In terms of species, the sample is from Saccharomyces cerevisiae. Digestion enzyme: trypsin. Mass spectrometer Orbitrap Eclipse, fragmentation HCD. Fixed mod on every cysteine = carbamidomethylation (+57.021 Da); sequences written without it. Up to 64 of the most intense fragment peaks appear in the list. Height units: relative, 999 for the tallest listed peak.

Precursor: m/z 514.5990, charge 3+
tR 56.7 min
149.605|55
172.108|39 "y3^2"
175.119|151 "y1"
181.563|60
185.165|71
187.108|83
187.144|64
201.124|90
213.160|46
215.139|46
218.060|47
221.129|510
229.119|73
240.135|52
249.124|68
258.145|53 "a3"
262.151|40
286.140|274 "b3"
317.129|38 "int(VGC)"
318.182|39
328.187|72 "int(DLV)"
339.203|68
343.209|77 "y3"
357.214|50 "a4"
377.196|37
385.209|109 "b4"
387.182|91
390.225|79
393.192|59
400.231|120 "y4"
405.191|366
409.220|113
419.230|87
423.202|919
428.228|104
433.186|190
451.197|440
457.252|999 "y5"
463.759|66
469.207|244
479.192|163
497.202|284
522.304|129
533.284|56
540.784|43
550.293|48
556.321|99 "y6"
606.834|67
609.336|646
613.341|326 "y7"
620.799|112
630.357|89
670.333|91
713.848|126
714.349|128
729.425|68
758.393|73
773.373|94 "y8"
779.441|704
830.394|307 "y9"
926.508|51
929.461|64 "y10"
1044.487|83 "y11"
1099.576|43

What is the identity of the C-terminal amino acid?
Arginine, written R.

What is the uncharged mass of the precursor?
Multiplying (m/z − 1.00728) by 3 gives a neutral mass of 1540.775 Da.

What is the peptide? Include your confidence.
GDLVLDVGCGVGGPAR
Match confidence: 99%

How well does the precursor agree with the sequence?
The calculated value is m/z 514.5962, and the resulting error is +5.4 ppm.

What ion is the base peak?
m/z 457.252 is identified as y5, representing the last 5 residues (GGPAR), charge 1+.

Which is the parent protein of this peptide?
Sterol 24-C-methyltransferase ERG6 (ERG6, P25087), residues 120 to 135.